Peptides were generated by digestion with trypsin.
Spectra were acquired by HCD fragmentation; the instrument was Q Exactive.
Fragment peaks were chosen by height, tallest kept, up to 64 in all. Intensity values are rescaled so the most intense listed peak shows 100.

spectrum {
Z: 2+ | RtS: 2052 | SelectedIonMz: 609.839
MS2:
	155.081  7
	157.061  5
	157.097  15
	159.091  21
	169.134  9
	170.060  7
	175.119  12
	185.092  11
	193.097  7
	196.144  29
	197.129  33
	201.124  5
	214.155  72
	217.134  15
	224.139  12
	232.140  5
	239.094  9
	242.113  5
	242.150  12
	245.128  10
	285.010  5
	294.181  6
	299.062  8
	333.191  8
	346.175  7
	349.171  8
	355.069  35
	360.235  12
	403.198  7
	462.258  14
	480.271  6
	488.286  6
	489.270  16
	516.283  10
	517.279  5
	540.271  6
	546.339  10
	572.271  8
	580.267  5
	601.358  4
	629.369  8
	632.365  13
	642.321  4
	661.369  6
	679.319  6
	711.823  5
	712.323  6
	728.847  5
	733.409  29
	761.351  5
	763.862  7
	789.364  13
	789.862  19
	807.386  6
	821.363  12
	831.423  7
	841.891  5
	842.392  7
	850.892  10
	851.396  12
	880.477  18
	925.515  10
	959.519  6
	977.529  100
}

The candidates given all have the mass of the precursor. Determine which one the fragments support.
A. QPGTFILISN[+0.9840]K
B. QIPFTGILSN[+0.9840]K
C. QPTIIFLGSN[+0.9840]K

Choice B, QIPFTGILSN[+0.9840]K. For the b and y ions, the match counts are 2 for A, 8 for B and 1 for C.

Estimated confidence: 0.98
Ions assigned: 214.16 = a2; 224.14 = b2-18; 242.15 = b2; 346.18 = int. PFT; 349.17 = y3; 403.20 = int. PFTG; 462.26 = y4; 489.27 = y9^2+; 516.28 = int. PFTGI; 629.37 = int. PFTGIL; 632.37 = y6; 733.41 = y7; 880.48 = y8; 959.52 = y9-18; 977.53 = y9